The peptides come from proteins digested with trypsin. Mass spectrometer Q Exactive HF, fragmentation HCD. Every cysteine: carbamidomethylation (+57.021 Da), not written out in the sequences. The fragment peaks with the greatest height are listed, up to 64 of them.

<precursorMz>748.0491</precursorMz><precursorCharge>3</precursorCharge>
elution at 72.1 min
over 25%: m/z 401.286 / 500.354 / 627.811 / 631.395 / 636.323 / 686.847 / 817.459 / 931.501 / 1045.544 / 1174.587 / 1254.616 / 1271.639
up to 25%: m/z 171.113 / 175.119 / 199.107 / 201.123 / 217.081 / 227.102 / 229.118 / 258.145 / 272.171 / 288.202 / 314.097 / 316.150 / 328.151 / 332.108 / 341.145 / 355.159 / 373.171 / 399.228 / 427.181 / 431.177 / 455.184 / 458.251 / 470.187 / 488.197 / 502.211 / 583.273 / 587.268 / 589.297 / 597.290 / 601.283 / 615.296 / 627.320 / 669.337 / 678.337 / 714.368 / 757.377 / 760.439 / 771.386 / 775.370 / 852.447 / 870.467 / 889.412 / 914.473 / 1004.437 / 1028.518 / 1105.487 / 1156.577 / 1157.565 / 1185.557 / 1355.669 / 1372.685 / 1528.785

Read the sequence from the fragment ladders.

The precursor's neutral mass is 2241.125 Da, given m/z 748.0491 and charge 3+.

For the y series, read from the C-terminus and start from water plus a proton (19.018):
y1 175.119: +156.101 = R
y2 288.202: +113.083 = L/I
y3 401.286: +113.084 = L/I
y4 500.354: +99.068 = V
y5 631.395: +131.041 = M
y6 760.439: +129.044 = E
y7 817.459: +57.020 = G
y8 931.501: +114.042 = N
y9 1045.544: +114.043 = N
y10 1174.587: +129.043 = E
y11 1271.639: +97.052 = P
y12 1372.685: +101.046 = T
y(n) 1528.785: +156.100 = a gap, perhaps R, or G + V
From the end of the y ladder to the whole peptide (MH+): 713.35 = a stretch that the mass alone does not identify

Reading from the N-terminal end, the b series starts at a proton (1.007):
b2 171.113: +170.106 = a gap, perhaps A + V, or G + L/I
b4 399.228: +228.115 = a gap, perhaps D + L/I, or E + V
b6 615.296: +216.068 = a gap, perhaps D + T, or E + S
b7 714.368: +99.072 = V
b8 771.386: +57.018 = G

The complement of y 1372.685 lies 99.07 from b 771.386: V

So far the sequence reads [170.106 Da][228.115 Da][216.068 Da]VGVTPENNGEMVLLR, with masses in place of the unread parts. Each L may be isoleucine.

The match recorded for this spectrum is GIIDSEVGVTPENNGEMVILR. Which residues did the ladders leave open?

The gap of 170.106 is GI, calculated 170.106.
The gap of 228.115 is ID, calculated 228.111.
The gap of 216.068 is SE, calculated 216.075.
Whole peptide: calculated 2241.131 Da, measured 2241.125.

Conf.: 99%
Matched peaks:
ion	m/z
b2	171.113
y1	175.119
internal TP	199.107
internal VT	201.123
internal SE	217.081
internal PE	227.102
internal ID	229.118
internal GVT	258.145
y2	288.202
internal DSE-18	314.097
internal IDS	316.150
internal TPE	328.151
internal DSE	332.108
internal PEN	341.145
internal SEVG	373.171
b4	399.228
y3	401.286
internal DSEV	431.177
internal PENN	455.184
y4	500.354
b6-18	597.290
b6	615.296
y11-18(2+)	627.320
y11-17(2+)	627.811
y5	631.395
y11(2+)	636.323
y12-17(2+)	678.337
y12(2+)	686.847
b7	714.368
y6	760.439
b8	771.386
y7	817.459
b9-18	852.447
y8-17	914.473
y8	931.501
y9-17	1028.518
y9	1045.544
y10-18	1156.577
y10-17	1157.565
y10	1174.587
y11-17	1254.616
y11	1271.639
y12-17	1355.669
y12	1372.685
y14	1528.785
Another precursor seems to contribute: FGGETDNWMWPR/2 at m/z 748.32, with y2 272.171, y3 458.251, y5 775.370, y6 889.412, y7 1004.437, y8 1105.487